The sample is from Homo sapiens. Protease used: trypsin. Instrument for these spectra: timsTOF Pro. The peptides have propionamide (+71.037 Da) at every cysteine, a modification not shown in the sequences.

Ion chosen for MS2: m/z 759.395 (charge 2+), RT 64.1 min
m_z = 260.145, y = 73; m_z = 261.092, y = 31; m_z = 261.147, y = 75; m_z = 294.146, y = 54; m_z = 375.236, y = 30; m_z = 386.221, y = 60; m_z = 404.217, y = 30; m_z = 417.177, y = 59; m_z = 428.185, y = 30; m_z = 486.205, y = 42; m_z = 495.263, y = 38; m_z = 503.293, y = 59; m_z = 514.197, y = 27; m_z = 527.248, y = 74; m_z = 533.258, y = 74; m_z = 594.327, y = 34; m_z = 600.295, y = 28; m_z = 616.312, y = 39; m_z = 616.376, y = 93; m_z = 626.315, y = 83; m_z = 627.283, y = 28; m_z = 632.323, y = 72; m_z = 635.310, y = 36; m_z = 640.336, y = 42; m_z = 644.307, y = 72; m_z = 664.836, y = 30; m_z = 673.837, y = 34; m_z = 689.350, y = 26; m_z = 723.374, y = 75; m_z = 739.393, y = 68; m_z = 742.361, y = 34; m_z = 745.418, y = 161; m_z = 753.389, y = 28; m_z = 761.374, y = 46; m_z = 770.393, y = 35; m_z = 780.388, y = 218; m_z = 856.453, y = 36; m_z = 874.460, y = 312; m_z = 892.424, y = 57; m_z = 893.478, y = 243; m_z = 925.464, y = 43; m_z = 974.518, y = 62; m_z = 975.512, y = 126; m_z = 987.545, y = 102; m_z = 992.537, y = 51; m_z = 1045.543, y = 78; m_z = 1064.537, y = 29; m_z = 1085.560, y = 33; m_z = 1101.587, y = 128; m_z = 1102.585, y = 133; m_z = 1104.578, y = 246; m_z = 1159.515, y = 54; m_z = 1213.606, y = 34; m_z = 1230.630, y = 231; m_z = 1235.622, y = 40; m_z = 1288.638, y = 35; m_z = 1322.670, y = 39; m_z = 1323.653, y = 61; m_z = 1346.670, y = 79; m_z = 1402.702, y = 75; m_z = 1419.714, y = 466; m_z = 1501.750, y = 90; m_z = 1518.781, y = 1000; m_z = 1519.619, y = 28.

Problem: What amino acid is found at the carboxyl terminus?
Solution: R, arginine.

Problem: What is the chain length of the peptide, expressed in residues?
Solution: It has 12 residues.

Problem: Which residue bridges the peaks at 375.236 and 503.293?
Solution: The interval measures 128.057 and matches glutamine (Q), residue mass 128.059.

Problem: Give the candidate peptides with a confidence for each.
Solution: CIENLEELQSLR, 0.99

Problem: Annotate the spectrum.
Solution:
a2: 260.145
y3: 375.236
b3: 417.177
y4: 503.293
b4-NH3: 514.197
a5: 616.312
y5: 616.376
b5-NH3: 627.283
b5: 644.307
y6: 745.418
y7-H2O: 856.453
y7: 874.460
y8: 987.545
y9: 1101.587
y9+i: 1102.585
y10-NH3: 1213.606
y10: 1230.630

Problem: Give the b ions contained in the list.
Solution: b3 and b5.